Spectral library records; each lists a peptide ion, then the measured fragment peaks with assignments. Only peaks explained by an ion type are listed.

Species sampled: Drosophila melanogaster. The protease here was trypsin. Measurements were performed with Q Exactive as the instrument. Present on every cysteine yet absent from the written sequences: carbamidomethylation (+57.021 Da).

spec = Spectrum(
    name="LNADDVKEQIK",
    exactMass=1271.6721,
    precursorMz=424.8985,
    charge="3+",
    Mz=[129.103, 130.087, 147.113, 228.135, 372.735, 487.763, 499.288, 517.298, 523.281, 571.789, 580.304, 645.395, 744.458, 859.481, 974.514],
    intensity=[100, 31, 48, 14, 30, 23, 17, 29, 42, 28, 17, 37, 14, 13, 19],
    ann=["y1-18", "y1-17", "y1", "b2", "y6^2", "y8^2", "y4-18", "y4", "y9^2", "y10-17^2", "y10^2", "y5", "y6", "y7", "y8"]
)
Estimated confidence: confident, 99%